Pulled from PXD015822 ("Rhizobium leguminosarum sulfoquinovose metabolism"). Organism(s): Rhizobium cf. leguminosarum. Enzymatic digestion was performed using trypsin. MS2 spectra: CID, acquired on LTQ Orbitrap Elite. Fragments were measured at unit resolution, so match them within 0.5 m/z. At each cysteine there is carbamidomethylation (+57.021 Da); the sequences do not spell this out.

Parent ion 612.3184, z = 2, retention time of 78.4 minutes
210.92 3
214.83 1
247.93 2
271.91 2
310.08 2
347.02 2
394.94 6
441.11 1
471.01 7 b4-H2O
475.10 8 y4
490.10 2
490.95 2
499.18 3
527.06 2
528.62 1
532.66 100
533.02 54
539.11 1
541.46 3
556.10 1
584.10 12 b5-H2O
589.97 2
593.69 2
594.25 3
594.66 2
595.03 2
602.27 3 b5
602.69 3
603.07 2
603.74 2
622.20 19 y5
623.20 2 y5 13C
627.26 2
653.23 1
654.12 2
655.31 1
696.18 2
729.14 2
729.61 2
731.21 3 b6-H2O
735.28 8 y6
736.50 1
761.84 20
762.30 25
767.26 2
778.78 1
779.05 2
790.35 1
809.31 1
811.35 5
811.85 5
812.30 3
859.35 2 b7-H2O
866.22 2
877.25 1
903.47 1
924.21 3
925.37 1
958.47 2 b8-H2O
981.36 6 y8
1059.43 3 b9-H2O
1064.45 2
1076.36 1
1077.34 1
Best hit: EIDMLFQVTK (prob. 0.99)
Formula: C55H90N12O17S | Theoretical neutral mass: 1222.6268 Da | Mass error: -3.7 ppm | Intensity explained: 20% | Backbone bonds with an ion: 4 of 9 | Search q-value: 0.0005 | Precursor neutral mass: 1222.622 Da | Residues whose order the peaks leave open: E1-I2, D3-M4, Q7-K10